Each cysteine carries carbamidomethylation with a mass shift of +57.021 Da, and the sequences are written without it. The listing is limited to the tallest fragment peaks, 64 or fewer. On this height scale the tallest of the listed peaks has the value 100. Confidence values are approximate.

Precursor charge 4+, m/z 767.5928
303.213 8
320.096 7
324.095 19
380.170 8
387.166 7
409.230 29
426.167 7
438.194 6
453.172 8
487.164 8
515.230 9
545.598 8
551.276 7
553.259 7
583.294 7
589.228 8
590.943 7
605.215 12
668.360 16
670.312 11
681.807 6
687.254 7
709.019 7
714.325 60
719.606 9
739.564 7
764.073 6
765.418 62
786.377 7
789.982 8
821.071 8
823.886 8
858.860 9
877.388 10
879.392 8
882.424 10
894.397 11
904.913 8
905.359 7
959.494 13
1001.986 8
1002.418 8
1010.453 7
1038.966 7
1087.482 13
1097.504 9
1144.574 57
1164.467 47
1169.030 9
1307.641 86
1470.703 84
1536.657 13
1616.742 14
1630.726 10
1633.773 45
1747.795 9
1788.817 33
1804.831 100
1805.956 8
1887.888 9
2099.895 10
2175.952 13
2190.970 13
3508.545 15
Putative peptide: KVCYYYDGDVGNYYYGQGHPMKPHR (99%)
Modified residues: only the fixed ones | Elemental formula: C139H191N37O39S2 | Theoretical neutral mass: 3066.3541 Da | Backbone bonds with an ion: 13 of 24 | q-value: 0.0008 | From protein: Histone deacetylase 1 (Hdac1, O09106) | Residues: 10-34 | Protein's organism: Mus musculus
Peaks accounted for:
303.213 8 none
320.096 7 none
324.095 19 none
380.170 8 none
387.166 7 none
409.230 29 y3
426.167 7 none
438.194 6 none
453.172 8 none
487.164 8 CYY internal
515.230 9 none
545.598 8 none
551.276 7 none
553.259 7 none
583.294 7 none
589.228 8 none
590.943 7 none
605.215 12 none
668.360 16 y5
670.312 11 none
681.807 6 none
687.254 7 none
709.019 7 none
714.325 60 b5
719.606 9 none
739.564 7 none
764.073 6 none
765.418 62 y6
786.377 7 none
789.982 8 none
821.071 8 none
823.886 8 none
858.860 9 none
877.388 10 b6
879.392 8 none
882.424 10 none
894.397 11 y15-17^2+
904.913 8 none
905.359 7 none
959.494 13 y8
1001.986 8 none
1002.418 8 none
1010.453 7 none
1038.966 7 none
1087.482 13 y19-17^2+
1097.504 9 none
1144.574 57 y10
1164.467 47 b9
1169.030 9 none
1307.641 86 y11
1470.703 84 y12
1536.657 13 none
1616.742 14 y13-17
1630.726 10 none
1633.773 45 y13
1747.795 9 y14
1788.817 33 none
1804.831 100 y15
1805.956 8 none
1887.888 9 none
2099.895 10 none
2175.952 13 none
2190.970 13 y19
3508.545 15 none

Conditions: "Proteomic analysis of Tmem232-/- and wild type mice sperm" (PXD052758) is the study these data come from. The sample was obtained from Mus musculus. Digested with trypsin. The data come from timsTOF Pro. Charge deconvolution was applied to those fragments whose charge was readable.